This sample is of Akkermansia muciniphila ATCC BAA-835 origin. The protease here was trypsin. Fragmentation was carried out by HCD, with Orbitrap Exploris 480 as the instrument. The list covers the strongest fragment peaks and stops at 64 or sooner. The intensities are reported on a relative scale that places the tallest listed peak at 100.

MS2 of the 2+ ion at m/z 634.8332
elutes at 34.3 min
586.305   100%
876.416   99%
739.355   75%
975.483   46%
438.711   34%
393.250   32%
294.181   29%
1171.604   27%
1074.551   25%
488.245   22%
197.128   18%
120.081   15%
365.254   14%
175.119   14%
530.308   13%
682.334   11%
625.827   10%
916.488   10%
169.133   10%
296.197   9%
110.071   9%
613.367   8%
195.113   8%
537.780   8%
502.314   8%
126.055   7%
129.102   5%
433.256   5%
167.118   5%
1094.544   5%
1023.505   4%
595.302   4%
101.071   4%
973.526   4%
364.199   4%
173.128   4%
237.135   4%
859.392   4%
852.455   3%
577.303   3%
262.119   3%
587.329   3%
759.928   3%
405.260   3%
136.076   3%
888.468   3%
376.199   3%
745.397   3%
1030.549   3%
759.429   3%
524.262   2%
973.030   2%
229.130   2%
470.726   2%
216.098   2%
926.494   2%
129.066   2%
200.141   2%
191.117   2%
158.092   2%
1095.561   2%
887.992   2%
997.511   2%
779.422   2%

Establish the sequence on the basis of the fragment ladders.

The precursor's neutral mass is 1267.652 Da, given m/z 634.8332 and charge 2+.

Reading the y ions from the C-terminus, with water plus a proton (19.018) as the start:
y1 175.119: +156.101 = R
y? 524.262: +349.143 = a gap that may be W + Y (this step gives no order)
y? 595.302: +71.040 = A
y? 682.334: +87.032 = S
y? 739.355: +57.021 = G
y? 876.416: +137.061 = H
y? 975.483: +99.067 = V
y? 1074.551: +99.068 = V
y? 1171.604: +97.053 = P
Remainder from the last y ion to MH+: 97.06 = P

b ladder (N-terminus first), start = proton (1.007):
b2 195.113: +194.106 = possibly P + P
b3 294.181: +99.068 = V
b4 393.250: +99.069 = V
b5 530.308: +137.058 = H
b6 587.329: +57.021 = G
b8 745.397: +158.068 = a gap that may be A + S, or G + T (this step gives no order)
b10 1023.505: +278.108 = a gap that may be D + Y, or F + M (this step gives no order)
b11 1094.544: +71.039 = A
Beyond the last b ion, up to the whole peptide (MH+, less water): 156.10 = R

Sequence with mass gaps: PPVVHGSA[278.108 Da]AR.

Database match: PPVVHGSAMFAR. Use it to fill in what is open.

The gap of 278.108 is MF, calculated 278.109.
Peptide mass: 1267.650 Da (calculated).

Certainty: very strong
Matched peaks:
- 110.071: immonium H
- 120.081: immonium F
- 158.092: y1-NH3
- 167.118: a2
- 169.133: int PV-CO
- 175.119: y1
- 195.113: b2
- 197.128: int PV
- 216.098: int GSA
- 229.130: y2-NH3
- 237.135: int VH
- 294.181: b3
- 296.197: int PVV
- 364.199: b8-H2O 2+
- 365.254: a4
- 376.199: y3-NH3
- 393.250: b4
- 433.256: int PVVH
- 438.711: y8 2+
- 488.245: y9 2+
- 502.314: a5
- 524.262: y4
- 530.308: b5
- 537.780: y10 2+
- 577.303: y11-H2O 2+
- 586.305: y11 2+
- 587.329: b6
- 595.302: y5
- 625.827: p-H2O 2+
- 682.334: y6
- 739.355: y7
- 745.397: b8
- 859.392: y8-NH3
- 876.416: y8
- 975.483: y9
- 1023.505: b10
- 1074.551: y10
- 1094.544: b11
- 1171.604: y11